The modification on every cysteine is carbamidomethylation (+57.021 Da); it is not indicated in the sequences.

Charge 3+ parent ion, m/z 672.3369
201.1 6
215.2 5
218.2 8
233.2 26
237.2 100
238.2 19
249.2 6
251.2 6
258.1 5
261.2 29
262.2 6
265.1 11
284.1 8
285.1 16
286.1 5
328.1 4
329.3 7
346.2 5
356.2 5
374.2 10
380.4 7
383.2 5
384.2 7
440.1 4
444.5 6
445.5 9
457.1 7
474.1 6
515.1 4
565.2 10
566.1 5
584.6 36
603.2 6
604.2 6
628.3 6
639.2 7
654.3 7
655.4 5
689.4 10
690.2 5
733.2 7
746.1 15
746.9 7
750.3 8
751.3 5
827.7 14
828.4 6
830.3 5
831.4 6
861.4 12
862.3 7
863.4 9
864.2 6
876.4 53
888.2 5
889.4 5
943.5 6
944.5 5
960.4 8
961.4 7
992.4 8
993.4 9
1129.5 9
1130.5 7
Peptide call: TYPYITFHELFEQQAK
Assignment confidence: 0.99
Formula: C96H135N21O27
Monoisotopic mass: 2013.9836 Da
Mass error: +2.6 ppm
Explained intensity: 50%
Cleavages seen: 12 of 15
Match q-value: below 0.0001
Taxon: Bacillus subtilis
Precursor neutral mass: 2013.989 Da
Annotated peaks: y(2)-NH3 (201.1), y(2) (218.2), a(2) (237.2), b(2) (265.1), y(3)-H2O (328.1), y(3) (346.2), y(4) (474.1), y(9)(2+) (565.2), y(14)(3+) (584.6), y(5) (603.2), y(11)(2+) (689.4), y(12)(2+) (746.1), y(6) (750.3), y(6) isotope (751.3), y(13)(2+) (827.7), y(7) (863.4), y(7) isotope (864.2), y(14)(2+) (876.4), y(8) (992.4), y(9) (1129.5), y(9) isotope (1130.5)

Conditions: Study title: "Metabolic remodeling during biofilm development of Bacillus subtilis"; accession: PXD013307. This sample is of Bacillus subtilis subsp. subtilis NCIB 3610 = ATCC 6051 = DSM 10 origin. The sample: strain: NCIB 3610; material: pellicle biofilm cells; time: 32 h. Protease used: trypsin. The fragmentation method was HCD. Fragment masses are of low resolution, good to about 0.5 m/z.